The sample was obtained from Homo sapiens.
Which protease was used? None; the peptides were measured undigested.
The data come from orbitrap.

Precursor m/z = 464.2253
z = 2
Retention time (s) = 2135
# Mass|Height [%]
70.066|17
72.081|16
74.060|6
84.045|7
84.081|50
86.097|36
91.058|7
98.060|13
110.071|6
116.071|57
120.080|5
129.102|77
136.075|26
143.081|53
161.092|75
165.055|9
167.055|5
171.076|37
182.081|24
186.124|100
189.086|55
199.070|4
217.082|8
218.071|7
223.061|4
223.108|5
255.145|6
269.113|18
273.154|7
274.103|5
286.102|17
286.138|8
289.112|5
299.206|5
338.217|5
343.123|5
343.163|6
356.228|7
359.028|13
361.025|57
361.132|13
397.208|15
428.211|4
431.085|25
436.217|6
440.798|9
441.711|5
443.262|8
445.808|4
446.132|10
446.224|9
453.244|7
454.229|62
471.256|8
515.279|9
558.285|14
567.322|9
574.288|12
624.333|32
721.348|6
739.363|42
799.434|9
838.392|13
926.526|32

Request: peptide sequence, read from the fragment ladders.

The precursor at m/z 464.2253 with charge 2+ has a neutral mass of 926.436 Da.

From a start of water plus a proton (19.018), the y ions read from the C-terminal end:
y1 182.081: +163.063 = Y
y2 269.113: +87.032 = S
y3 397.208: +128.095 = K
y4 454.229: +57.021 = G
y6 624.333: +170.104 = a gap that may be A + V, or G + L/I (this step gives no order)
y7 739.363: +115.030 = D
Beyond the last y ion, up to the whole peptide (MH+): 188.08 = a gap that may be G + M, or S + T (this step gives no order)

We read the b series from the N-terminus, starting from a proton (1.007):
b2 189.086: +188.079 = a gap that may be G + M, or S + T (this step gives no order)
b4 361.132: +172.046 = a gap that may be D + G (this step gives no order)

Joining the ladders at b 361.132 and y 624.333: 57.01 = G
Joining the ladders at b 361.132 and y 454.229: 113.09 = L/I

These steps get as far as [188.079 Da]DGLGKSY, leaving the gaps open. Any L could be I.

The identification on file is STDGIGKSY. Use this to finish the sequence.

188.079 = ST (calculated 188.080)
The whole peptide comes to 926.435 Da, against 926.436 measured.

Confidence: high
Assignments: imm(T) 74.06 | imm(K-NH3) 84.08 | imm(L/I) 86.10 | imm(Y) 136.08 | a2+ 161.09 | b2-H2O+ 171.08 | y1+ 182.08 | b2+ 189.09 | int(GKS-H2O) 255.15 | y2+ 269.11 | int(GKS) 273.15 | int(TDG) 274.10 | b3-H2O+ 286.10 | int(DGI) 286.14 | int(IGK) 299.21 | b4-H2O+ 343.12 | int(DGIG) 343.16 | int(GIGK) 356.23 | b4+ 361.13 | y3+ 397.21 | y4-H2O+ 436.22 | y4+ 454.23 | y6+ 624.33 | y7-H2O+ 721.35 | y7+ 739.36